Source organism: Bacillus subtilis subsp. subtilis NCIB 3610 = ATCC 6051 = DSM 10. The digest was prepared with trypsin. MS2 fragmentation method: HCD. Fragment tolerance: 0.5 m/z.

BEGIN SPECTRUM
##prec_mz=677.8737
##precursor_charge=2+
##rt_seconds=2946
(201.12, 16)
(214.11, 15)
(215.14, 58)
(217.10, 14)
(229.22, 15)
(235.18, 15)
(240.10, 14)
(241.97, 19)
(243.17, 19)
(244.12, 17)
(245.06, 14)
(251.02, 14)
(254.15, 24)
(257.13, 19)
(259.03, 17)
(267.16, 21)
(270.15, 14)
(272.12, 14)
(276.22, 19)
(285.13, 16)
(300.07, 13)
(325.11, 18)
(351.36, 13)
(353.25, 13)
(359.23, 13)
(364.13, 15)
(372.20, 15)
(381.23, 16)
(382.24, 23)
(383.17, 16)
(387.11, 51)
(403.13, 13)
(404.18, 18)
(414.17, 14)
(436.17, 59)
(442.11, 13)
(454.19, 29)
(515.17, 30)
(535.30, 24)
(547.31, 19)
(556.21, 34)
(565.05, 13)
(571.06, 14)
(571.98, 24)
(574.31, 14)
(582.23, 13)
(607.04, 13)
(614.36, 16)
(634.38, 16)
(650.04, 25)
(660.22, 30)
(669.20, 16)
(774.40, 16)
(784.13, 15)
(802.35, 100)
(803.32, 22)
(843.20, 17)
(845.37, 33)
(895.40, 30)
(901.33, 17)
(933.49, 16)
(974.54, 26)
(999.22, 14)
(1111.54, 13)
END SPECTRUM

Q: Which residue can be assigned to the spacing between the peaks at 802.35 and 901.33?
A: Difference 98.98, in line with valine (V) (residue mass 99.07).

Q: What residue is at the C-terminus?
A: Lysine (K)

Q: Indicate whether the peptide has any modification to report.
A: Yes, modified as follows: cyclisation to pyroglutamate on the N-terminus.

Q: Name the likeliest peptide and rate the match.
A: [-17.0265]-QAGLTVPGIYGPAK 98%

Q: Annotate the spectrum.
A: y4 372.20 | y8 802.35 | y9 901.33 | b3 240.10 | b5 454.19 | y2-NH3 201.12 | b5-H2O 436.17 | a4 325.11 | b4 or y7++ 353.25 | y5 or b6-H2O 535.30 | y8 iso1 803.32

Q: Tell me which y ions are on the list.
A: y4, y8 and y9.

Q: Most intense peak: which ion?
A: The ion observed at m/z 802.35 is y8. It represents the last 8 residues (PGIYGPAK), charge 1+.

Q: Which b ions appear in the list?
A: b3 and b5.